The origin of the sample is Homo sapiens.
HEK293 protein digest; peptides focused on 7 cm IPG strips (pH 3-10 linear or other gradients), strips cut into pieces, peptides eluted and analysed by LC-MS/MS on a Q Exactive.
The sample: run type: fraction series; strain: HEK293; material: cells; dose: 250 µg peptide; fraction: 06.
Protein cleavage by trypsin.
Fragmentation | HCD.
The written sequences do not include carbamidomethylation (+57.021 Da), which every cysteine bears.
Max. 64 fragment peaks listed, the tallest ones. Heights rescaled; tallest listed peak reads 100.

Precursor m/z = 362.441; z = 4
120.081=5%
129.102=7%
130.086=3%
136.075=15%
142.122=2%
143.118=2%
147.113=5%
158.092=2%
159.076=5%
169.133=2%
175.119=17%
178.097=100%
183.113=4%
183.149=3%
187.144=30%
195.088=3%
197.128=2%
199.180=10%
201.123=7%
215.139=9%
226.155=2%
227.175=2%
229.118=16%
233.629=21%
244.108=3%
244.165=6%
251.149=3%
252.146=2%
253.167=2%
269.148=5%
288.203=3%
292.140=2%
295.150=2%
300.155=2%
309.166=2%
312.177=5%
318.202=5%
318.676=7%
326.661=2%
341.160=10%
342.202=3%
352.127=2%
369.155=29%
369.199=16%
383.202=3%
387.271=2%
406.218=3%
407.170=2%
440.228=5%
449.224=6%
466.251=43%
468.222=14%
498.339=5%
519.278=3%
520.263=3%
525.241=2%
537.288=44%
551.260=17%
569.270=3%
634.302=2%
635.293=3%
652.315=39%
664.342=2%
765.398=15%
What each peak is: [(136.08, "imm(Y)"), (158.09, "y1-NH3"), (175.12, "y1"), (183.11, "internal VT-H2O"), (187.14, "internal TI-CO"), (195.09, "internal GH"), (197.13, "internal TI-H2O"), (199.18, "internal II-CO"), (201.12, "internal VT"), (215.14, "internal TI"), (227.18, "internal II"), (229.12, "internal ID"), (233.63, "y4^2+"), (269.15, "y5^2+"), (292.14, "internal PGH"), (295.15, "y2-NH3"), (300.16, "internal IDA"), (312.18, "y2"), (326.66, "y6^2+"), (342.20, "internal IID"), (369.20, "y3"), (383.20, "y7^2+"), (449.22, "y4-NH3"), (466.25, "y4"), (520.26, "y5-NH3"), (537.29, "y5"), (634.30, "y6-H2O"), (635.29, "y6-NH3"), (652.32, "y6"), (765.40, "y7")]
Ranking:
1) (ac)-YYVTIIDAPGHR (prob. 0.90)
Formula: C67H99N17O19
Explained intensity: 56%